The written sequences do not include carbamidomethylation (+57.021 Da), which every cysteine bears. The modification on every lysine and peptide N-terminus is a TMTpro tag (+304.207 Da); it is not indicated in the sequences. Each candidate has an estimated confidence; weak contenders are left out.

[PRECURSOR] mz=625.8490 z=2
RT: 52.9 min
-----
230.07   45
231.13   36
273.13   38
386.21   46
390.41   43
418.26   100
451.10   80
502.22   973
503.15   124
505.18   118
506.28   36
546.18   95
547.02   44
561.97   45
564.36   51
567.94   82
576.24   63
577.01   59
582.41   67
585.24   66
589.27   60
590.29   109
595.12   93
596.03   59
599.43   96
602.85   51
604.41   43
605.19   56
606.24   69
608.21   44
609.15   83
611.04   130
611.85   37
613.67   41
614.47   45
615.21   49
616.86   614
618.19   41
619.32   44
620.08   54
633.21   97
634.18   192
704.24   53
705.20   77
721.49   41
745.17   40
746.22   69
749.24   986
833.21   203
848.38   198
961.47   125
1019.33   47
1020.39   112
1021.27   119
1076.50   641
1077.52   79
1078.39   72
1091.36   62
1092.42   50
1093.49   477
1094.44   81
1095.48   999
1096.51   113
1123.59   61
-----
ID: LSEN[Deamidated]VIDR
P(correct): 99%
Modifications: deamidation on N4; Molecular formula: C47[13C]7H92N12[15N]2O19; Cleavages seen: 7 of 7; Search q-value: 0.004; Protein match: MICOS complex subunit MIC19 (CHCHD3, Q9NX63); Position in protein: 28-35
Marked peaks:
-----
230.07   45 "?"
231.13   36 "?"
273.13   38 "?"
386.21   46 "?"
390.41   43 "?"
418.26   100 "b1"
451.10   80 "?"
502.22   973 "y4"
503.15   124 "y4+i"
505.18   118 "b2"
506.28   36 "b2+i"
546.18   95 "?"
547.02   44 "?"
561.97   45 "?"
564.36   51 "?"
567.94   82 "?"
576.24   63 "?"
577.01   59 "?"
582.41   67 "?"
585.24   66 "?"
589.27   60 "?"
590.29   109 "?"
595.12   93 "?"
596.03   59 "?"
599.43   96 "?"
602.85   51 "?"
604.41   43 "?"
605.19   56 "?"
606.24   69 "a3"
608.21   44 "?"
609.15   83 "?"
611.04   130 "?"
611.85   37 "?"
613.67   41 "?"
614.47   45 "?"
615.21   49 "?"
616.86   614 "precursor-18(2+)"
618.19   41 "?"
619.32   44 "?"
620.08   54 "?"
633.21   97 "?"
634.18   192 "b3"
704.24   53 "?"
705.20   77 "?"
721.49   41 "?"
745.17   40 "?"
746.22   69 "y6"
749.24   986 "b4"
833.21   203 "y7"
848.38   198 "b5"
961.47   125 "b6"
1019.33   47 "?"
1020.39   112 "?"
1021.27   119 "?"
1076.50   641 "b7"
1077.52   79 "b7+i"
1078.39   72 "?"
1091.36   62 "?"
1092.42   50 "?"
1093.49   477 "?"
1094.44   81 "?"
1095.48   999 "?"
1096.51   113 "?"
1123.59   61 "?"
-----

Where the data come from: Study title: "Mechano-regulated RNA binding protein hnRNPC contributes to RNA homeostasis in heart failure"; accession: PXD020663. Sample organism: Homo sapiens. Protease for the digest: trypsin. Instrument: Orbitrap Fusion Lumos; fragmentation: CID. Fragments were measured at unit resolution, so match them within 0.5 m/z.